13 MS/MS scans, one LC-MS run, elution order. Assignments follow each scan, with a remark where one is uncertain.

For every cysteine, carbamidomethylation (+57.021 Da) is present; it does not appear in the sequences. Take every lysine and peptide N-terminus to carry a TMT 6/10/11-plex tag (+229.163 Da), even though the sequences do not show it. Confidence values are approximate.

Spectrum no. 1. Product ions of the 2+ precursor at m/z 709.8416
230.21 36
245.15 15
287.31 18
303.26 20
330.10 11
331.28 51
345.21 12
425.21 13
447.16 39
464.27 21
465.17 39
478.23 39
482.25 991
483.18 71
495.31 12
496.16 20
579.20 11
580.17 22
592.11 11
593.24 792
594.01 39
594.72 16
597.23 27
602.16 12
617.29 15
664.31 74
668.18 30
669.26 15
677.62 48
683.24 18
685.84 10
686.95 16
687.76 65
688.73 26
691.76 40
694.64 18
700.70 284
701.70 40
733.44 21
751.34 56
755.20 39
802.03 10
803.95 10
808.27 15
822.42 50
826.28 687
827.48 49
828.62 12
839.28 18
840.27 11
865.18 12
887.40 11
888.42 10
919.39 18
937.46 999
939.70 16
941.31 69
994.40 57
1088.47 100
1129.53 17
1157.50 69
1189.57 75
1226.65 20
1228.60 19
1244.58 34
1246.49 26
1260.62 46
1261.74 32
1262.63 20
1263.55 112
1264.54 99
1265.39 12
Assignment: TFDASAN(deam)GYSR
Assignment confidence: confident
Formula: C58[13C]4H92N15[15N]O22
Error: +0.7 ppm
Matched intensity: 79%
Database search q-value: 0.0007
Species: Paratrimastix pyriformis
Precursor neutral mass: 1417.669 Da
Residues the ladder does not order: none
Ion assignments:
425.21 → y3
482.25 → y4
597.23 → y5
668.18 → y6
755.20 → y7
826.28 → y8
941.31 → y9
1088.47 → y10
331.28 → b1
478.23 → b2
593.24 → b3
664.31 → b4
751.34 → b5
822.42 → b6
937.46 → b7
994.40 → b8
1157.50 → b9
1244.58 → b10
464.27 → y4-H2O
465.17 → y4-NH3
580.17 → y5-NH3
733.44 → b5-H2O
1226.65 → b10-H2O
700.70 → precursor-H2O²⁺
483.18 → y4 iso1
669.26 → y6 iso1

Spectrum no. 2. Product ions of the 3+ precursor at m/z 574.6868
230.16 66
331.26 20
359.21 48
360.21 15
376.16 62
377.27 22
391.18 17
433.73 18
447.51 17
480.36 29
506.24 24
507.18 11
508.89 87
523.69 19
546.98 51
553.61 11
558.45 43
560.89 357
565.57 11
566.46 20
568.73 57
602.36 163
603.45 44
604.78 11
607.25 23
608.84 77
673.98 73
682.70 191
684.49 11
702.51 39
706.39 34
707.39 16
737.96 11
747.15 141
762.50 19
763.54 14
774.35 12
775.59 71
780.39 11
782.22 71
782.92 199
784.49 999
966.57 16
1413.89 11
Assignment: Q(deam)FTVGKPEK
Assignment confidence: confident
Formula: C71[13C]12H135N14[15N]3O21
Error: +3.1 ppm
Matched intensity: 40%
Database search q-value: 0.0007
Species: Paratrimastix pyriformis
Precursor neutral mass: 1721.039 Da
Residues the ladder does not order: P7-E8
Ion assignments:
376.16 → y1
602.36 → y3
480.36 → y4²⁺
508.89 → y5²⁺
558.45 → y6²⁺
608.84 → y7²⁺
682.70 → y8²⁺
359.21 → b1
506.24 → b2
607.25 → b3
706.39 → b4
560.89 → b6²⁺
331.26 → a1
568.73 → precursor-H2O³⁺
360.21 → b1 iso1
377.27 → y1 iso1
603.45 → y3 iso1
707.39 → b4 iso1

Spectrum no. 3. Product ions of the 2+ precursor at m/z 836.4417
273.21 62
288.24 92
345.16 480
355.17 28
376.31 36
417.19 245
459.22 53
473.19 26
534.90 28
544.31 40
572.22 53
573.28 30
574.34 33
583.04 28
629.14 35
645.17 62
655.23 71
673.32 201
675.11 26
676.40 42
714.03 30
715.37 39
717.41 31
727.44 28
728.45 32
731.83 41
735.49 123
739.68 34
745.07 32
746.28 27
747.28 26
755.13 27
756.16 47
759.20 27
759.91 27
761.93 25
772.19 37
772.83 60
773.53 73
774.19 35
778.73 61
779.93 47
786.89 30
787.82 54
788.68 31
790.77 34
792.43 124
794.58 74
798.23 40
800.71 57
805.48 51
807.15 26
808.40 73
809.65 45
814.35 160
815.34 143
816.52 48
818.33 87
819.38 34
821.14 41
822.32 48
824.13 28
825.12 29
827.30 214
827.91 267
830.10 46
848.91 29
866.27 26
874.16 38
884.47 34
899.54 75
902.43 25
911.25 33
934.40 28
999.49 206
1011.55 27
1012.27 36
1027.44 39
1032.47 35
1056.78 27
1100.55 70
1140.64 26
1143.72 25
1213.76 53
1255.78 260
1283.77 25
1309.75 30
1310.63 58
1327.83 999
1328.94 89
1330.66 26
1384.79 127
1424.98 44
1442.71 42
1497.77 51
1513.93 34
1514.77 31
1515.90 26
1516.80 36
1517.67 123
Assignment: N(deam)NLTPEQLDELR
Assignment confidence: confident
Formula: C68[13C]4H119N18[15N]O26
Error: +0.6 ppm
Matched intensity: 50%
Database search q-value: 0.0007
Species: Paratrimastix pyriformis
Precursor neutral mass: 1670.869 Da
Residues the ladder does not order: none
Ion assignments:
288.24 → y2
417.19 → y3
773.53 → y6
902.43 → y7
999.49 → y8
1100.55 → y9
1213.76 → y10
1327.83 → y11
345.16 → b1
459.22 → b2
572.22 → b3
673.32 → b4
899.54 → b6
1027.44 → b7
1140.64 → b8
1255.78 → b9
1384.79 → b10
1497.77 → b11
884.47 → y7-H2O
1309.75 → y11-H2O
1310.63 → y11-NH3
544.31 → a3
827.30 → precursor-H2O²⁺
1328.94 → y11 iso1

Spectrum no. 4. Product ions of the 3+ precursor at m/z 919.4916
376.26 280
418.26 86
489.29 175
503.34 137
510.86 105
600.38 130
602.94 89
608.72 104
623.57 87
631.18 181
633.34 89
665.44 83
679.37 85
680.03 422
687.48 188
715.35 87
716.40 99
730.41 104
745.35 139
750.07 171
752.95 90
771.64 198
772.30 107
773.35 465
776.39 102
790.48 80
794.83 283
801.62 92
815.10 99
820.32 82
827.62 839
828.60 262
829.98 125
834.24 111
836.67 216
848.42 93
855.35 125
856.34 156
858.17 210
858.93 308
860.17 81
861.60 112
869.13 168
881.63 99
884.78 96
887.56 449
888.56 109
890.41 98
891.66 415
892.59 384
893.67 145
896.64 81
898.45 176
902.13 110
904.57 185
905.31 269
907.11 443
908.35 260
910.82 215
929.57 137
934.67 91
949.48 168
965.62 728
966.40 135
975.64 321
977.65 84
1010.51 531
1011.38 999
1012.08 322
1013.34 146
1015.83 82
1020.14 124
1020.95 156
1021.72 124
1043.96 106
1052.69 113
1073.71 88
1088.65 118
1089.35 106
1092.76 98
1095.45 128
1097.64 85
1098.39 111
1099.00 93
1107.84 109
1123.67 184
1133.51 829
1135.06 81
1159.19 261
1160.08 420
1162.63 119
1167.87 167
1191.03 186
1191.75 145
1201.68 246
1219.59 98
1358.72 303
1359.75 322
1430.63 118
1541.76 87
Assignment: SLGTVYVASCCLGANM(ox)PQLLK
Assignment confidence: probable
Formula: C114[13C]8H204N28[15N]2O35S3
Error: +1.9 ppm
Matched intensity: 22%
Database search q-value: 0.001
Precursor neutral mass: 2755.453 Da
Peptide ends: one end was not made by the enzyme
Residues the ladder does not order: S1-V5, Y6-V7, L12-A14, Q18-L19
Ion assignments:
376.26 → y1
489.29 → y2
730.41 → y4
827.62 → y5
1088.65 → y7
665.44 → y10²⁺
745.35 → y11²⁺
869.13 → y13²⁺
904.57 → y14²⁺
687.48 → b5
949.48 → b7
1107.84 → b9
891.66 → b15²⁺
965.62 → b16²⁺
1191.03 → b20²⁺
790.48 → b13-H2O²⁺
828.60 → y5 iso1

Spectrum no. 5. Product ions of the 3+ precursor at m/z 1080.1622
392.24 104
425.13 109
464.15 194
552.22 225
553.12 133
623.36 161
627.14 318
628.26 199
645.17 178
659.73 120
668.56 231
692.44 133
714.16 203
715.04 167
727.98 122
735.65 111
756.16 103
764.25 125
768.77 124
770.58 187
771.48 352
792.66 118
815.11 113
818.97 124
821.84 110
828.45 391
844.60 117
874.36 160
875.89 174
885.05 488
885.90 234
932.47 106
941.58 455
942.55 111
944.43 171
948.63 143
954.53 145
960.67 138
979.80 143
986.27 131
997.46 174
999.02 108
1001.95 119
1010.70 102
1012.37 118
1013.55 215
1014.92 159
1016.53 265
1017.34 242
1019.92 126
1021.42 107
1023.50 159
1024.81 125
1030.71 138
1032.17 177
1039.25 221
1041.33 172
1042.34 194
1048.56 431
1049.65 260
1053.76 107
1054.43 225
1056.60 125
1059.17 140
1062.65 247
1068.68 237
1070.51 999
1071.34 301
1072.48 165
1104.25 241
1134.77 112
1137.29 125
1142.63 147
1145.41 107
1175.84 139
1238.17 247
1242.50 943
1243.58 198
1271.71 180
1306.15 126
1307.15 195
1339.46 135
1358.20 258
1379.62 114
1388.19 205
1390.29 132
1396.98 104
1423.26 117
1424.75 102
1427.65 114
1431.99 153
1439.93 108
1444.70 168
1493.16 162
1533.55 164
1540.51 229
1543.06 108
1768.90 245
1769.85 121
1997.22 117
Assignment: QTSVDNQ(deam)TCYLDILDTAGQEEYSAMR
Assignment confidence: possible
Other possibilities: Q(deam)TSVDNQTCYLDILDTAGQEEYSAMR (unlikely); QTSVDN(deam)QTCYLDILDTAGQEEYSAMR (unlikely)
Localization is not certain.
Species: Paratrimastix pyriformis
Precursor neutral mass: 3237.465 Da
Ion assignments, assuming the first:
464.15 → y4
627.14 → y5
756.16 → y6
1070.51 → y9
1242.50 → y11
735.65 → y13²⁺
792.66 → y14²⁺
645.17 → b4
874.36 → b6
1427.65 → b10
1540.51 → b11
828.45 → b12²⁺
1768.90 → b13
941.58 → b14²⁺
999.02 → b15²⁺
1388.19 → b22²⁺
1339.46 → y12-H2O
932.47 → b14-H2O²⁺
885.05 → b13²⁺ or y7
1431.99 → b23²⁺ or y25-H2O²⁺
1071.34 → y9 iso1
1243.58 → y11 iso1
1769.85 → b13 iso1

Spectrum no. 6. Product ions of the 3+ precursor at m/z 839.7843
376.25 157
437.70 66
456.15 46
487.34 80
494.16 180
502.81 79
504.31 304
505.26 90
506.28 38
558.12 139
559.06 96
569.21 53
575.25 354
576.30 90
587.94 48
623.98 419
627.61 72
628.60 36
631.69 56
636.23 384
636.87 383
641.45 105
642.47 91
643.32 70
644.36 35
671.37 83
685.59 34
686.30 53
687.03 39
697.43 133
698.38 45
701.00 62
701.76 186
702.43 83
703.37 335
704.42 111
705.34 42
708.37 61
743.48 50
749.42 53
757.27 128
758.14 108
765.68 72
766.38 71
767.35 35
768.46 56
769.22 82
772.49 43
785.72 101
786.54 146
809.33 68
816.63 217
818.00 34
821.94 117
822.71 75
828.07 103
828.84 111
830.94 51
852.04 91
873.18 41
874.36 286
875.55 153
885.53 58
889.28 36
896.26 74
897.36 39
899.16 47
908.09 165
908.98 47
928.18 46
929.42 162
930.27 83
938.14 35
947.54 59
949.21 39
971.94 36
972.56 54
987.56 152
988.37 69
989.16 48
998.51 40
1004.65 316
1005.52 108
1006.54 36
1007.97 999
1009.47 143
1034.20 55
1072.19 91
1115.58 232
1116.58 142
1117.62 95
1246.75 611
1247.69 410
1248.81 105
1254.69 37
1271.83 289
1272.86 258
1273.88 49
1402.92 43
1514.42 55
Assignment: ASQN(deam)GWIQMPGLGMLQAQK
Assignment confidence: probable
Other possibilities: ASQ(deam)NGWIQMPGLGMLQAQK (unlikely)
Localization is not certain.
Formula: C105[13C]8H183N27[15N]2O31S2
Error: +1.0 ppm
Matched intensity: 59%
Species: Paratrimastix pyriformis
Precursor neutral mass: 2516.331 Da
Residues the ladder does not order: A1-W6
Ion assignments, assuming the first:
376.25 → y1
504.31 → y2
575.25 → y3
703.37 → y4
816.63 → y5
947.54 → y6
1004.65 → y7
587.94 → y9²⁺
1271.83 → y10
636.23 → y10²⁺
1402.92 → y11
701.76 → y11²⁺
874.36 → b6
987.56 → b7
1115.58 → b8
1246.75 → b9
623.98 → b9²⁺
701.00 → b11²⁺
785.72 → b13²⁺
908.09 → b15²⁺
1007.97 → b17²⁺
487.34 → y2-NH3
671.37 → b5-NH3
505.26 → y2 iso1
576.30 → y3 iso1
704.42 → y4 iso1
875.55 → b6 iso1
988.37 → b7 iso1
1005.52 → y7 iso1
1116.58 → b8 iso1
1247.69 → b9 iso1
1272.86 → y10 iso1

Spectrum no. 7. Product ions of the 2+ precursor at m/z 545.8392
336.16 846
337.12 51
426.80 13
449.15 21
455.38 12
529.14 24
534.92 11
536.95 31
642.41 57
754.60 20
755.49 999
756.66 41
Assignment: SLVIIPGY
Assignment confidence: probable
Formula: C50[13C]4H88N9[15N]O13
Error: +0.1 ppm
Matched intensity: 94%
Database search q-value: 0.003
Species: Paratrimastix pyriformis
Precursor neutral mass: 1089.664 Da
Peptide ends: one end was not made by the enzyme
Residues the ladder does not order: S1-I4, P6-Y8
Ion assignments:
336.16 → y3
449.15 → y4
642.41 → b4
755.49 → b5
536.95 → precursor-H2O²⁺
756.66 → b5 iso1

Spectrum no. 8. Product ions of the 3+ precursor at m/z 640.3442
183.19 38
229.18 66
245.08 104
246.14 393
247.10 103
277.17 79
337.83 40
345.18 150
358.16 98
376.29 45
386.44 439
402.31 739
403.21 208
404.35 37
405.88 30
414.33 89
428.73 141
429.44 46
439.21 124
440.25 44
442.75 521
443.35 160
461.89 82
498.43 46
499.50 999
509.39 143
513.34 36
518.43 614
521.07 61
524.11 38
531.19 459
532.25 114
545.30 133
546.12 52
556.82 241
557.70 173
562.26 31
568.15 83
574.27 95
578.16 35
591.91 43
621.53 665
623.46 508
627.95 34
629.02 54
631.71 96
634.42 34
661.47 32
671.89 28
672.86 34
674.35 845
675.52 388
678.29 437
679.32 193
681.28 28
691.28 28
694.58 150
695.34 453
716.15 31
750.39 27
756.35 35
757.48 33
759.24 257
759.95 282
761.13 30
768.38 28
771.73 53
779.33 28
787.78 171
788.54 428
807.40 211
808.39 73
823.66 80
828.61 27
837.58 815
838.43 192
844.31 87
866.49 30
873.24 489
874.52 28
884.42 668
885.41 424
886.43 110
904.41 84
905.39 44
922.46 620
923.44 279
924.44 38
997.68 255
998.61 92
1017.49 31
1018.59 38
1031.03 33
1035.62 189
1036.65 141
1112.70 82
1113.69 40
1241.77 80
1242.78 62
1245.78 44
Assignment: ALMEPILDEFEGVAR
Assignment confidence: confident
Formula: C83[13C]4H140N19[15N]O26S
Error: +1.8 ppm
Matched intensity: 75%
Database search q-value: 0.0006
Species: Paratrimastix pyriformis
Precursor neutral mass: 1918.011 Da
Peptide ends: one end was not made by the enzyme
Residues the ladder does not order: A1-L2, P5-I6
Ion assignments:
246.14 → y2
345.18 → y3
402.31 → y4
531.19 → y5
678.29 → y6
807.40 → y7
922.46 → y8
461.89 → y8²⁺
1035.62 → y9
518.43 → y9²⁺
1245.78 → y11
623.46 → y11²⁺
414.33 → b2
545.30 → b3
674.35 → b4
884.42 → b6
997.68 → b7
499.50 → b7²⁺
1112.70 → b8
556.82 → b8²⁺
1241.77 → b9
621.53 → b9²⁺
695.34 → b10²⁺
759.24 → b11²⁺
787.78 → b12²⁺
837.58 → b13²⁺
873.24 → b14²⁺
229.18 → y2-NH3
513.34 → y5-H2O
904.41 → y8-H2O
509.39 → y9-H2O²⁺
866.49 → b6-H2O
386.44 → a2 or b5²⁺
403.21 → y4 iso1
532.25 → y5 iso1
546.12 → b3 iso1
675.52 → b4 iso1
679.32 → y6 iso1
808.39 → y7 iso1
885.41 → b6 iso1
923.44 → y8 iso1
998.61 → b7 iso1
1036.65 → y9 iso1
1113.69 → b8 iso1
1242.78 → b9 iso1

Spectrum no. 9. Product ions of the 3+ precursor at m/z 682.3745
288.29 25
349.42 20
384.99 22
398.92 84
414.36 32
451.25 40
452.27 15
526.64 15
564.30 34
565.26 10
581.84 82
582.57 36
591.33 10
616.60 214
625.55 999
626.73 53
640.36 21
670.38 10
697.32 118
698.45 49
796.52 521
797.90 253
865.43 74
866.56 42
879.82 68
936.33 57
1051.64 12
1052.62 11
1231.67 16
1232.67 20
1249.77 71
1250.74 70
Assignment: ALPEGVPTWWDLYIR
Assignment confidence: confident
Formula: C96[13C]4H146N21[15N]O24
Error: +1.6 ppm
Matched intensity: 94%
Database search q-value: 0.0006
Species: Paratrimastix pyriformis
Precursor neutral mass: 2044.102 Da
Peptide ends: one end was not made by the enzyme
Residues the ladder does not order: A1-L2, P3-E4, P7-T8, W10-D11
Ion assignments:
288.29 → y2
451.25 → y3
564.30 → y4
865.43 → y6
1051.64 → y7
1249.77 → y9
625.55 → y9²⁺
414.36 → b2
640.36 → b4
697.32 → b5
796.52 → b6
398.92 → b6²⁺
797.90 → b12²⁺
879.82 → b13²⁺
936.33 → b14²⁺
1232.67 → y9-NH3
616.60 → y9-H2O²⁺
581.84 → b9-H2O²⁺
452.27 → y3 iso1
565.26 → y4 iso1
698.45 → b5 iso1
866.56 → y6 iso1
1250.74 → y9 iso1

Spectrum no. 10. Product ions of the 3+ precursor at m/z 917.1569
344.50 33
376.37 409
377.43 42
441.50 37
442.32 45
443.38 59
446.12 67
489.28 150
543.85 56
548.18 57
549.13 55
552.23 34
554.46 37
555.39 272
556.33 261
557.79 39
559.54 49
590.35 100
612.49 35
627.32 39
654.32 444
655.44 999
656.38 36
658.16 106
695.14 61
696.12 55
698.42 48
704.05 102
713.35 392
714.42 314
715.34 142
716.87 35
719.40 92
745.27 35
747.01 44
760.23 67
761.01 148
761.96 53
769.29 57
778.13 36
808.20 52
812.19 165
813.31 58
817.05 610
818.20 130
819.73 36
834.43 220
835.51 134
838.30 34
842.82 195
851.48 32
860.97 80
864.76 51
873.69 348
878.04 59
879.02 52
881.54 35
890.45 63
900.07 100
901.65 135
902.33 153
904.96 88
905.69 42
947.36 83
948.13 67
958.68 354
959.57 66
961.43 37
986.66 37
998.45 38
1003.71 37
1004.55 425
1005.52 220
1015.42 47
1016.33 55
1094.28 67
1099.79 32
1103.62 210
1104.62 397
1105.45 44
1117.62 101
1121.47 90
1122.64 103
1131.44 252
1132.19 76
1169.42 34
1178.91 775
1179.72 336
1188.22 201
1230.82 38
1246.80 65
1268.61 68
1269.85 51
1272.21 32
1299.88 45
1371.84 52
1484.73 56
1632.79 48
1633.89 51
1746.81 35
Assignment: NALN(deam)AATEACCLILGIDETIK
Assignment confidence: possible
Other possibilities: N(deam)ALNAATEACCLILGIDETIK (unlikely)
Localization is not certain.
Species: Paratrimastix pyriformis
Precursor neutral mass: 2748.449 Da
Ion assignments, assuming the first:
376.37 → y1
489.28 → y2
590.35 → y3
719.40 → y4
834.43 → y5
1004.55 → y7
1117.62 → y8
1230.82 → y9
1015.42 → b8
704.05 → b11²⁺
1632.79 → b13
817.05 → b13²⁺
873.69 → b14²⁺
902.33 → b15²⁺
958.68 → b16²⁺
1131.44 → b19²⁺
998.45 → b8-NH3
1178.91 → b20-H2O²⁺
377.43 → y1 iso1
835.51 → y5 iso1
1005.52 → y7 iso1
1633.89 → b13 iso1

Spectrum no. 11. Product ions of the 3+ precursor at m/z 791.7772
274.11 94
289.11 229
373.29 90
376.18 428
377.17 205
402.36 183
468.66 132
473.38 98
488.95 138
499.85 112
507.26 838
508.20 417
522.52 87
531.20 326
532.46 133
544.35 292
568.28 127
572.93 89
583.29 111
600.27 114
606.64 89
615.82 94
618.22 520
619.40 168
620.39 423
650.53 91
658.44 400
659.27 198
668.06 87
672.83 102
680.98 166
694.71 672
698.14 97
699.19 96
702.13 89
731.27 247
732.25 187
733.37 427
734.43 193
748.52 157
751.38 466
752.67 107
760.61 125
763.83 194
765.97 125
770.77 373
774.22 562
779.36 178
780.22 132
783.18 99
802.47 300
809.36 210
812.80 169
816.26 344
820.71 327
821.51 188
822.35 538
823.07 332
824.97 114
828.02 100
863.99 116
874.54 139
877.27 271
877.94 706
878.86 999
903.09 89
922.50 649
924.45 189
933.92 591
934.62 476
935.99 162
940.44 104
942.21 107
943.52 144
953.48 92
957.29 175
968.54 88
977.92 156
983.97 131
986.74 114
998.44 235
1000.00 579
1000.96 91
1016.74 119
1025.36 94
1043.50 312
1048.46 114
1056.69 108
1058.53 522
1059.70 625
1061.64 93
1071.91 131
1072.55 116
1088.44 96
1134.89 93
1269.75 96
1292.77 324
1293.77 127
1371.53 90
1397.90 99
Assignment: EFLNPLDPIQ(deam)QDLLMK
Assignment confidence: possible
Other possibilities: EFLNPLDPIQQ(deam)DLLMK (unlikely); EFLN(deam)PLDPIQQDLLMK (unlikely)
Localization is not certain.
Species: Paratrimastix pyriformis
Precursor neutral mass: 2372.310 Da
Ion assignments, assuming the first:
376.18 → y1
507.26 → y2
620.39 → y3
488.95 → y6²⁺
658.44 → y9²⁺
934.62 → y14²⁺
943.52 → b6
1058.53 → b7
933.92 → b14²⁺
1000.00 → b15²⁺
733.37 → b4 or y4
820.71 → b12²⁺ or y12²⁺
877.94 → y13²⁺ or b13²⁺

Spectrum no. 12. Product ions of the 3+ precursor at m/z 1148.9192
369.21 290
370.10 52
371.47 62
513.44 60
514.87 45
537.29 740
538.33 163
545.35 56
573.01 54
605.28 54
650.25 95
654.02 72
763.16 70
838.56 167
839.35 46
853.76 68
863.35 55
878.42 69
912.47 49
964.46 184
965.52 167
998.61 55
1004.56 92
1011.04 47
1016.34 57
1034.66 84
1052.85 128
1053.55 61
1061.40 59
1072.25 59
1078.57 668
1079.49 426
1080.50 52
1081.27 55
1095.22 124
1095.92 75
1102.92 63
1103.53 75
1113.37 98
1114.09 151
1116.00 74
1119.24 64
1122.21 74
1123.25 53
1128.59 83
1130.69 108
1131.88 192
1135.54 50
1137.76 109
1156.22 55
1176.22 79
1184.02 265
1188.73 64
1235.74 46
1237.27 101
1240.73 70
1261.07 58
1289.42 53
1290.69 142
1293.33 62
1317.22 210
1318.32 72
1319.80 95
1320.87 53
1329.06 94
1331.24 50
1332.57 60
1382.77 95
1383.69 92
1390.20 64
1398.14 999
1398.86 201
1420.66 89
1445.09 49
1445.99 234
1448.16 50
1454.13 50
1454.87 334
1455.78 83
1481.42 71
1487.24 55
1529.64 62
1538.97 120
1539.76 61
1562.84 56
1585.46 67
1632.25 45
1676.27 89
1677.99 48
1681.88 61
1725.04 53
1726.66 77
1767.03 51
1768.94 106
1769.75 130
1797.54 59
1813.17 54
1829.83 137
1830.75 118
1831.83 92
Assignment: FEVTCVLPDGTCCPPVFALSSNILPAPPR at M+1
Assignment confidence: confident
Formula: C151[13C]4H244N37[15N]O44S3
Matched intensity: 40%
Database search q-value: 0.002
Species: Paratrimastix pyriformis
Precursor neutral mass: 3443.736 Da (M+1 peak)
Residues the ladder does not order: F1-V3, T4-L7, P8-D9, G10-T11, P14-V16, A18-S20, S21-I23, P25-A26, P27-R29
Ion assignments:
369.21 → y3
537.29 → y5
650.25 → y6
964.46 → y9
1235.74 → y12
1382.77 → y13
838.56 → y16²⁺
998.61 → y18²⁺
1184.02 → y22²⁺
605.28 → b3
1078.57 → b7
1290.69 → b9
1398.14 → b23²⁺
1420.66 → y26²⁺ or a11
370.10 → y3 iso1
538.33 → y5 iso1
1079.49 → b7 iso1
1383.69 → y13 iso1

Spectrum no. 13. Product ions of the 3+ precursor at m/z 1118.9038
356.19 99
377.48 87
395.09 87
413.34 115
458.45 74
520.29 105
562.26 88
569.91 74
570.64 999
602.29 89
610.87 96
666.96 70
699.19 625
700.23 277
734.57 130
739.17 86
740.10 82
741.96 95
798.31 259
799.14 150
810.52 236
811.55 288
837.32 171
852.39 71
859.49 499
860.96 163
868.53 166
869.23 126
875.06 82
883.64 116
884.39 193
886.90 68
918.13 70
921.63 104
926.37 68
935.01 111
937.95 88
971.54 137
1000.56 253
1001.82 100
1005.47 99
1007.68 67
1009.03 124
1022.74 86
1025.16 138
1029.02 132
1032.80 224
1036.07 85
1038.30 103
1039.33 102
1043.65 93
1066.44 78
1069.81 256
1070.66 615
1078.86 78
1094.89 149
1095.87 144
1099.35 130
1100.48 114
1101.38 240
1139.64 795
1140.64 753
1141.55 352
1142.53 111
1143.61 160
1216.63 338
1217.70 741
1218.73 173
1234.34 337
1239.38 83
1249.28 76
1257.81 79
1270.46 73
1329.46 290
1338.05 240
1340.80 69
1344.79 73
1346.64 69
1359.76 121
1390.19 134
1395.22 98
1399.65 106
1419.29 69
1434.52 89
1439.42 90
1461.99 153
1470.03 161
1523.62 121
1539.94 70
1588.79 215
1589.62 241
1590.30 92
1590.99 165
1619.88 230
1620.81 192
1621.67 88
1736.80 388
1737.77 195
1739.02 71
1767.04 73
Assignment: FPQQQ(deam)PLFPFQFPYGYPPFVGPQQNR
Assignment confidence: possible
Other possibilities: FPQQ(deam)QPLFPFQFPYGYPPFVGPQQNR (unlikely); FPQ(deam)QQPLFPFQFPYGYPPFVGPQQNR (unlikely)
Localization is not certain.
Species: Paratrimastix pyriformis
Precursor neutral mass: 3353.690 Da
Ion assignments, assuming the first:
699.19 → y6
798.31 → y7
1139.64 → y10
570.64 → y10²⁺
1359.76 → y12
1619.88 → y14
810.52 → y14²⁺
1767.04 → y15
884.39 → y15²⁺
1143.61 → y19²⁺
602.29 → b3
859.49 → b5
1216.63 → b8
1588.79 → b11
1470.03 → b23²⁺
1590.99 → b25²⁺
700.23 → y6 iso1
799.14 → y7 iso1
1589.62 → b11 iso1
1620.81 → y14 iso1

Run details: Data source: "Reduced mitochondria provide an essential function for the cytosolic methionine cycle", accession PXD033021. This one is from Paratrimastix pyriformis. Experimental condition: material: cells; tmt channels: differential centrifugation subcellular fractions (LOPIT). Digestion: trypsin. The instrument was Orbitrap Fusion, and the fragmentation method was CID. Low-resolution MS/MS; allow 0.5 m/z on fragment masses.